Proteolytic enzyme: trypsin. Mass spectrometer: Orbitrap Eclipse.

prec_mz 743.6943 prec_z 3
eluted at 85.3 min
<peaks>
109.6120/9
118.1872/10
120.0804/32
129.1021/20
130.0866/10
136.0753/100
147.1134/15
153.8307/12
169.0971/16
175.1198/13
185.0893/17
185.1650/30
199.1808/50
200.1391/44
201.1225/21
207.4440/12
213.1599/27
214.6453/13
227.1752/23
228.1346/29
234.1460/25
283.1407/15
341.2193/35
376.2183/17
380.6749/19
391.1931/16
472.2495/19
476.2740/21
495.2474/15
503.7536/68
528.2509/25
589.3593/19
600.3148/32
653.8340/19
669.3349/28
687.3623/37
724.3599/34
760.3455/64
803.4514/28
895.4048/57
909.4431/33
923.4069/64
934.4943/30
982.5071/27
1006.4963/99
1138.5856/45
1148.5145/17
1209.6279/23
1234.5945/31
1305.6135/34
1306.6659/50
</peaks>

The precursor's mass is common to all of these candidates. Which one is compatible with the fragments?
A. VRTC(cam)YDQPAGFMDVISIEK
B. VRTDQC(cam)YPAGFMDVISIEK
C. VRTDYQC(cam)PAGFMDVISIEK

Best fit: B

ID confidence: near certain
Labelled peaks:
120.0804 → b2-NH3 2+
129.1021 → y1-H2O
130.0866 → y1-NH3
136.0753 → imm. Y
147.1134 → y1
380.6749 → b6 2+
472.2495 → b4
476.2740 → y4
589.3593 → y5
600.3148 → b5
653.8340 → y12 2+
760.3455 → b6
803.4514 → y7
923.4069 → b7
934.4943 → y8
1138.5856 → y10
1148.5145 → b10
1209.6279 → y11
1306.6659 → y12
Another precursor seems to contribute: IINISSVIGVGGNPGQANYAASK (3+), giving b2 227.1752, y2 234.1460, b3 341.2193, y4 376.2183, y7 724.3599, y9 909.4431, y10 1006.4963